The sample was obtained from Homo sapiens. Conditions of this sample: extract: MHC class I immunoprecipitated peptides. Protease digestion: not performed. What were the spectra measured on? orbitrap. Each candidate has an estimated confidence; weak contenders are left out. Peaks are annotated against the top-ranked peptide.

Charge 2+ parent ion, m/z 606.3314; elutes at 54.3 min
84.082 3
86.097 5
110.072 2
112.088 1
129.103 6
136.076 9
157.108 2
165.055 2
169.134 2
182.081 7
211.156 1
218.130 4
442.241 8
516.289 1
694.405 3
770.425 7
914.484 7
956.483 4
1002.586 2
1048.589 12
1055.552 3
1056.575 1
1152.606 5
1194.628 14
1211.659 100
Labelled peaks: 182.081: y1, 770.425: y6, 956.483: y8, 1055.552: y9, 442.241: b4, 694.405: b6-NH3, 914.484: b8-NH3, 1211.659: prec, 86.097: imm L/I, 112.088: imm R-NH3, 136.076: imm Y
First choice: RVADRLYGVY, highly likely
Modifications: none | Chemical formula: C55H86N16O15 | Error: +2.0 ppm | Share of listed intensity explained: 73% | Backbone bonds with an ion: 4 of 9 | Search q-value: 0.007 | Protein match: Sorting nexin-4 (SNX4, O95219) | Observed mass: 1210.648 Da